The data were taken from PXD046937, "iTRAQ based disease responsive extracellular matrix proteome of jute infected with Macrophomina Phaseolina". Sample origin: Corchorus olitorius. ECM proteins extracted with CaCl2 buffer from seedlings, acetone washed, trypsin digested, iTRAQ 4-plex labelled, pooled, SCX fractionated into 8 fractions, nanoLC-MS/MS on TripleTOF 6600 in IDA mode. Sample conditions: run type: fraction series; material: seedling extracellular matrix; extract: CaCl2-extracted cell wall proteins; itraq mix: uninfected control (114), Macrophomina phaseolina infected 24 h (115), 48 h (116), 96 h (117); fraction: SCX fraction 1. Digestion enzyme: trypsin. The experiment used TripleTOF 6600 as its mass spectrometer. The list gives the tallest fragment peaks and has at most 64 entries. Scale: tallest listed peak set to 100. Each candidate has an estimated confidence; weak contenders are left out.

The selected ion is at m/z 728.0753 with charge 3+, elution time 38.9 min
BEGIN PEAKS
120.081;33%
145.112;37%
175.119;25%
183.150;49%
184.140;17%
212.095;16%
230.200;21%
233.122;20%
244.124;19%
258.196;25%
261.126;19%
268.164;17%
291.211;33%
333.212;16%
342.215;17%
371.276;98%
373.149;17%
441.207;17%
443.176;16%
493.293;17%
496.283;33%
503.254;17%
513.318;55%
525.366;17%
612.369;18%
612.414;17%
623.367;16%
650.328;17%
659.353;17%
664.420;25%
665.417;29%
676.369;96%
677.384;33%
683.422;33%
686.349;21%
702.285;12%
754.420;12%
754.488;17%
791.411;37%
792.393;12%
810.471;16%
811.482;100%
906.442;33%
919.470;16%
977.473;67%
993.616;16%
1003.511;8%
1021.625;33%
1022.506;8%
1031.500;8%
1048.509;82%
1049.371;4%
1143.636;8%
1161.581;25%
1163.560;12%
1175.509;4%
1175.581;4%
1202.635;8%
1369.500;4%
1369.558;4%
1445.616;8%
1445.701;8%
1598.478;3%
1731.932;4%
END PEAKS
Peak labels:
* 175.119 = y1
* 513.318 = y4
* 676.369 = y5
* 791.411 = y6
* 906.442 = y7
* 977.473 = y8
* 1048.509 = y9
* 1161.581 = y10
* 258.196 = b1
* 371.276 = b2
* 683.422 = b6
* 811.482 = b8
* 1021.625 = b10
* 496.283 = y4-NH3
* 659.353 = y5-NH3
* 665.417 = b6-H2O
* 230.200 = a1
* 261.126 = int(YP)
Candidates, best first:
1. (+144.10)-LIPGSAAGPLLAADDYPQIR | confident
Modifications: an iTRAQ 4-plex tag on the N-terminus | Precursor mass error: +5.7 ppm | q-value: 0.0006 | Order taken from the database: P3-A6, A7-G8, P9-L10, P17-I19